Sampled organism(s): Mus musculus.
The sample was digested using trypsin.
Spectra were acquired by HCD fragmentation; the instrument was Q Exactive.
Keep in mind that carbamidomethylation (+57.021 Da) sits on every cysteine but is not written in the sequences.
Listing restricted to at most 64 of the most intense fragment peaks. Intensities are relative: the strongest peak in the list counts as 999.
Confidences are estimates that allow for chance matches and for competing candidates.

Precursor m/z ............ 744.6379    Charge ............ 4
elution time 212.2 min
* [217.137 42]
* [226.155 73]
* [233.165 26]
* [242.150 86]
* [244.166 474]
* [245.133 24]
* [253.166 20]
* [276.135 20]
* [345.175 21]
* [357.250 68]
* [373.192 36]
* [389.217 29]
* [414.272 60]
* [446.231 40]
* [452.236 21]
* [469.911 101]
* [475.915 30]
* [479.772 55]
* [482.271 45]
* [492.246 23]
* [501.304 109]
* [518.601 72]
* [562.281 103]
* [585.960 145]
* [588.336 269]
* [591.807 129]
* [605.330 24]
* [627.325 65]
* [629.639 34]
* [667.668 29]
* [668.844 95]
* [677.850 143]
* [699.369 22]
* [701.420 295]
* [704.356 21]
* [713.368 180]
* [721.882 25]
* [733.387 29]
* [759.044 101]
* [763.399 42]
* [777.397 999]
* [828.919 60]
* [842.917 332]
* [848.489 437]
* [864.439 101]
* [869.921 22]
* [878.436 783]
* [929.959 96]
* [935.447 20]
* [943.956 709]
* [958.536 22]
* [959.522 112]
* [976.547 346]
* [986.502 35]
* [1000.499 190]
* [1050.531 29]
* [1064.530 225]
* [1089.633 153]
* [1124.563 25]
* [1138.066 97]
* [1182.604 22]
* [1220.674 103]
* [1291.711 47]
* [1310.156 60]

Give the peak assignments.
{"y2": 244.166, "y3": 357.250, "y4": 414.272, "y5": 501.304, "y6": 588.336, "y7": 701.420, "y8": 848.489, "y9": 976.547, "y10": 1089.633, "y11": 1220.674, "y12": 1291.711, "b4": 482.271, "b10": 1182.604, "b10++": 591.807, "b11++": 627.325, "b12++": 677.850, "b12+++": 452.236, "b13++": 713.368, "b13+++": 475.915, "b14++": 777.397, "b14+++": 518.601, "b15++": 842.917, "b15+++": 562.281, "b16++": 878.436, "b16+++": 585.960, "b17++": 943.956, "b17+++": 629.639, "b18++": 1000.499, "b19++": 1064.530, "b20++": 1138.066, "b20+++": 759.044, "b24++": 1310.156, "y2-H2O": 226.155, "y5-H2O++": 242.150, "y9-H2O": 958.536, "y9-NH3": 959.522, "y9-H2O++": 479.772, "b2-NH3": 253.166, "b12-H2O++": 668.844, "b13-H2O++": 704.356, "b16-NH3++": 869.921, "b17-NH3++": 935.447, "int(ML-CO)": 217.137, "int(ML)": 245.133, "int(QF)": 276.135, "int(ISSG)": 345.175, "int(MLQ)": 373.192, "int(LQF)": 389.217}

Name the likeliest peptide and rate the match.
LRPDRVAMQDATAQMAMLQFISSGLPK
Estimated probability: 99%
Next best: none close

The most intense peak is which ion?
m/z 777.397, ion b14++, the first 14 residues (LRPDRVAMQDATAQ), charge 2+.

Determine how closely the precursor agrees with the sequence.
We calculate m/z 744.6370, so the error is +1.1 ppm.